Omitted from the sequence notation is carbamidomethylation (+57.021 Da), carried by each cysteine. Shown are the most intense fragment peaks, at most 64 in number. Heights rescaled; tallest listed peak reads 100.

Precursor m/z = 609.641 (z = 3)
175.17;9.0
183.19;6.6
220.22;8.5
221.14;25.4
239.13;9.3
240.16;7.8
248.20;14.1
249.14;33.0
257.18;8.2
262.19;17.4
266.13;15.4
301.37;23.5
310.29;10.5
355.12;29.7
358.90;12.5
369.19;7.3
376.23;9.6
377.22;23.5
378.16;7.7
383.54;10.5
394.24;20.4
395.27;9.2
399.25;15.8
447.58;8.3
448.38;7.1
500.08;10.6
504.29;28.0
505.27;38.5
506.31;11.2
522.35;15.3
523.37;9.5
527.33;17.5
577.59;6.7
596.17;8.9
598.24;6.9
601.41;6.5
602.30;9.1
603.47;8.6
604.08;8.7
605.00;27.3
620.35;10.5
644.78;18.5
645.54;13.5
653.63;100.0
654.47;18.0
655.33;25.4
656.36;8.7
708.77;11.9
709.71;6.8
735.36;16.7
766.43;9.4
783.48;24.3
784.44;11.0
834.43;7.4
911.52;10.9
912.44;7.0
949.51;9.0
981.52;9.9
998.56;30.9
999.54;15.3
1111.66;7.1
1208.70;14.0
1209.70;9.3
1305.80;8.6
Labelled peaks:
| m/z | ion |
|---|---|
| 175.17 | y1 +R |
| 262.19 | y2 +S |
| 399.25 | y3 +H |
| 527.33 | y4 +Q |
| 655.33 | y5 +Q |
| 783.48 | y6 +Q |
| 911.52 | y7 +Q |
| 998.56 | y8 +S |
| 500.08 | y8++ |
| 1111.66 | y9 +L |
| 1208.70 | y10 +P |
| 605.00 | y10++ |
| 1305.80 | y11 +P |
| 653.63 | y11++ |
| 266.13 | b2 +QH |
| 394.24 | b3 +Q |
| 522.35 | b4 +Q |
| 310.29 | b5++ +P |
| 358.90 | b6++ +P |
| 766.43 | y6-NH3 |
| 981.52 | y8-NH3 |
| 248.20 | b2-H2O |
| 249.14 | b2-NH3 |
| 376.23 | b3-H2O |
| 377.22 | b3-NH3 |
| 504.29 | b4-H2O |
| 505.27 | b4-NH3 |
| 601.41 | b5-H2O |
| 602.30 | b5-NH3 |
| 378.16 | b3-NH3 isotope |
| 506.31 | b4-NH3 isotope |
| 656.36 | y5 isotope |
| 784.44 | y6 isotope |
| 912.44 | y7 isotope |
| 999.54 | y8 isotope |
| 1209.70 | y10 isotope |
Best hit: QHQQPPLSQQQQHSR
Probability: 0.99
Calculated mass: 1825.8932 Da
Cleavages seen: 13 of 14
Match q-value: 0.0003
Source protein: Uncharacterized protein (Tb08.5H5.480, Q57UJ2)
Position in protein: 1721-1735
Neutral mass: 1825.901 Da

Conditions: The material is from Trypanosoma brucei. Recorded for this sample: strain: procyclic form 29-13; material: mitochondrial extract; extract: streptavidin pulldown of biotinylated proteins; genotype: RESC8-TurboID, RESC14 RNAi. Proteins were subjected to digestion with trypsin. The spectra come from Orbitrap Fusion Lumos, and fragmentation was by HCD. Expect fragment mass errors of up to 0.5 m/z.